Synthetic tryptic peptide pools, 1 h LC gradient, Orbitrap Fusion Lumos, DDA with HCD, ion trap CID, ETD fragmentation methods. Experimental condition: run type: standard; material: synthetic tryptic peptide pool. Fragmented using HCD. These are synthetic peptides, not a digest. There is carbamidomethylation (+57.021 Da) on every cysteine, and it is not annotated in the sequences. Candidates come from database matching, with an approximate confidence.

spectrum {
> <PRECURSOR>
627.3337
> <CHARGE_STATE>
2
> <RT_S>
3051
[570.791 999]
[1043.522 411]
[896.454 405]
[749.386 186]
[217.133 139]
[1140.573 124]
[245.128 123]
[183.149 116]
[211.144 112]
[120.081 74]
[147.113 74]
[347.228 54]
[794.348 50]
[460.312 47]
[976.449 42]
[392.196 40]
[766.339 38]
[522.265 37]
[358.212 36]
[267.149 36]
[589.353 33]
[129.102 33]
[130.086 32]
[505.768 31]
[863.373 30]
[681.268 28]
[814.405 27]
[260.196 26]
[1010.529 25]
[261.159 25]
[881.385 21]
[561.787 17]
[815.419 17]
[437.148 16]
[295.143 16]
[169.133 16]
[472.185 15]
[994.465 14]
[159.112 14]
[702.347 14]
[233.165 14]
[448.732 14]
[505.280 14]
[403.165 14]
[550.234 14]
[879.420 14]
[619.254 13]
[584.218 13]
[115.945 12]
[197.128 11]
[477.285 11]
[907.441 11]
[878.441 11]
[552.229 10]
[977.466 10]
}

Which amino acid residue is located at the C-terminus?
Residue: lysine (K).

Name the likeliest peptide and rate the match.
1) LPFFCELSIK [0.99]

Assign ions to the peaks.
147.113 is y1 | 260.196 is y2 | 347.228 is y3 | 460.312 is y4 | 589.353 is y5 | 749.386 is y6 | 896.454 is y7 | 448.732 is y7 2+ | 1043.522 is y8 | 522.265 is y8 2+ | 1140.573 is y9 | 570.791 is y9 2+ | 211.144 is b2 | 358.212 is b3 | 505.280 is b4 | 794.348 is b6 | 907.441 is b7 | 994.465 is b8 | 129.102 is y1-H2O | 130.086 is y1-NH3 | 878.441 is y7-H2O | 879.420 is y7-NH3 | 561.787 is y9-H2O 2+ | 183.149 is a2 | 477.285 is a4 | 217.133 is internal PF-CO | 245.128 is internal PF | 267.149 is internal FF-CO | 295.143 is internal FF | 392.196 is internal PFF | 403.165 is internal CEL | 437.148 is internal FCE | 550.234 is internal FCEL | 552.229 is internal PFFC | 584.218 is internal FFCE | 681.268 is internal PFFCE | 120.081 is imm(F)

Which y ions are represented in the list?
y1, y2, y3, y4, y5, y6, y7, y8 and y9.

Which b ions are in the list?
b2, b3, b4, b6, b7 and b8.